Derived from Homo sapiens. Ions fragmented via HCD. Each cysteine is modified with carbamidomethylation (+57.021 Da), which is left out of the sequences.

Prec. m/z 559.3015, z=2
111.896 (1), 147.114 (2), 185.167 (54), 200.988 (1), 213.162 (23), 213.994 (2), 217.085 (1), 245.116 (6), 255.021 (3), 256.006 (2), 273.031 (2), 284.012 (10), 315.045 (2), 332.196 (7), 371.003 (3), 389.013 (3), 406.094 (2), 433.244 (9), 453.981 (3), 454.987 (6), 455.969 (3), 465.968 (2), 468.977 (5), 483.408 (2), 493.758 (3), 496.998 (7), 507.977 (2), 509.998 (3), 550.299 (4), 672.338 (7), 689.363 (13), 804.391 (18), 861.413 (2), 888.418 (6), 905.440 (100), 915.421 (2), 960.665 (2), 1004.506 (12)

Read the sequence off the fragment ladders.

The precursor has m/z 559.3015 and charge 2+, which gives a neutral mass of 1116.588 Da.

y fragments, read from the C-terminus, starting with one water and one proton (19.018):
y1 147.114: +128.096 = K
y3 332.196: +185.082 = possibly A + N, or G + Q (order not shown)
y4 433.244: +101.048 = T
y6 689.363: +256.119 = a mass that would fit Q + Q
y7 804.391: +115.028 = D
y8 905.440: +101.049 = T
y9 1004.506: +99.066 = V
End of the y ladder to MH+: 113.09 = L/I

Result: LVTD(256.119 Da)T(185.082 Da)K, incomplete where a mass is shown. L = Leu or Ile.

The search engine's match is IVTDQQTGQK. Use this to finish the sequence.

QQ weighs 256.117, for the gap of 256.119.
GQ weighs 185.080, for the gap of 185.082.
The peptide's calculated mass is 1116.578 Da.

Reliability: almost certain
Ions assigned: 147.114 = y1, 332.196 = y3, 433.244 = y4, 689.363 = y6, 804.391 = y7, 905.440 = y8, 1004.506 = y9, 213.162 = b2, 672.338 = y6-NH3, 888.418 = y8-NH3, 185.167 = a2, 550.299 = precursor-H2O(2+), 217.085 = internal TD